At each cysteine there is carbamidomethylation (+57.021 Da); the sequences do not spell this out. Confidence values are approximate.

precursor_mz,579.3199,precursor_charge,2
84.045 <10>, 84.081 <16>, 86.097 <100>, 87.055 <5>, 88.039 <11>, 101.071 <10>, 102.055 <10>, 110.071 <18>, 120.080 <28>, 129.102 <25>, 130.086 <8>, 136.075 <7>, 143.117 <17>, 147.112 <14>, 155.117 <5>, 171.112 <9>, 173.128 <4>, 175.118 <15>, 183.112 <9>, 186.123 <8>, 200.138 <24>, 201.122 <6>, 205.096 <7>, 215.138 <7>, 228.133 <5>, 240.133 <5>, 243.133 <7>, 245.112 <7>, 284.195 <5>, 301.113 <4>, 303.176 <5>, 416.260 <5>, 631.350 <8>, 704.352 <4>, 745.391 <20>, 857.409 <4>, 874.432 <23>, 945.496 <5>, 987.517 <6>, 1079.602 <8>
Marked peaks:
175.118 y1 +R
303.176 y2 +Q
416.260 y3 +L
631.350 y5 +SQ
745.391 y6 +N
874.432 y7 +E
987.517 y8 +I
171.112 b2 +GL
284.195 b3 +I
857.409 y7-NH3
143.117 a2
215.138 internal-IE-CO
243.133 internal-IE
84.045 Imm-E-H2O
86.097 Imm-L/I
87.055 Imm-N
101.071 Imm-Q
102.055 Imm-E
Shortlist: {"GLIENSQLQR": "99%"}
Modified residues: none | Precursor error: +4.5 ppm | Explained intensity: 54% | Bond coverage: 7 of 9 | Precursor neutral mass: 1156.625 Da | Stretches of unproven order: G1-L2, S6-Q7

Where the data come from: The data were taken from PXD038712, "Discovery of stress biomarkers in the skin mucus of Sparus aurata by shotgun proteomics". The biological material was derived from Sparus aurata. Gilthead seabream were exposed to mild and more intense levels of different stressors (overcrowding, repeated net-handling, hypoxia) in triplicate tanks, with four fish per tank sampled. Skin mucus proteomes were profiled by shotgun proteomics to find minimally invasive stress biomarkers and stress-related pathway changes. Sample conditions: material: skin mucus; treatment: hypoxia. Digestion was done with trypsin. MS instrument: Q Exactive.